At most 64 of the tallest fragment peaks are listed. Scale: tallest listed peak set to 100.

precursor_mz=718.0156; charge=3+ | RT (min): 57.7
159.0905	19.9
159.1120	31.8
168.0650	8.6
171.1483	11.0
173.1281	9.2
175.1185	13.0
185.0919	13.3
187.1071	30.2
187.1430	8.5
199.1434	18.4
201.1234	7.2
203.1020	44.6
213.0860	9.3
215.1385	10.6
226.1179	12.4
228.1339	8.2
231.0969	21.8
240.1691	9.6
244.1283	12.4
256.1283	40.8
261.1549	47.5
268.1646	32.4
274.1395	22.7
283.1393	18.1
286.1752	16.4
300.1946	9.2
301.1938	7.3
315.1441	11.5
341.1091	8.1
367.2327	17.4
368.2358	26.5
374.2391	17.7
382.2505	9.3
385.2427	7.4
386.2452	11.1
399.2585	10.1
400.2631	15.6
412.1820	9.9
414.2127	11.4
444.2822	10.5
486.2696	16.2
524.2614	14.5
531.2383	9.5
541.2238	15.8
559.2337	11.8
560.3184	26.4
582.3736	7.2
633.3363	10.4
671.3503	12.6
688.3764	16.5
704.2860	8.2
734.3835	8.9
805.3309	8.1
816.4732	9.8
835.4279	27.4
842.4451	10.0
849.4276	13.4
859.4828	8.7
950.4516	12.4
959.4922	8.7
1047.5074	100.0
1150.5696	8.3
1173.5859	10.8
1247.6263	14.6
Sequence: TEGDGVYTLNNEK(+43.01)QWINK
Certainty: uncertain, 40%
Measured neutral mass: 2151.025 Da
Peaks accounted for:
261.15,y2
203.10,a2
560.32,y4
231.10,b2
159.09,immonium W
374.24,y3
688.38,y5
541.22,b6-H2O
671.35,y5-NH3
244.13,y2-NH3
559.23,b6
414.21,WIN internal
842.45,y6-NH3
531.24,a6
213.09,b2-H2O
859.48,y6
704.29,b7-H2O
805.33,b8-H2O

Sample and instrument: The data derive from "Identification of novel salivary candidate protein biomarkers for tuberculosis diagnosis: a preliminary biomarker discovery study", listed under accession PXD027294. Source organism: Homo sapiens. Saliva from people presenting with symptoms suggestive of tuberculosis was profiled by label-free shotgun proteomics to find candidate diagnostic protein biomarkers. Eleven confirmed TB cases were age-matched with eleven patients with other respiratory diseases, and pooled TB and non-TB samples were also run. The protein sample was treated with trypsin for digestion. Fragmentation by HCD; spectra measured on Q Exactive.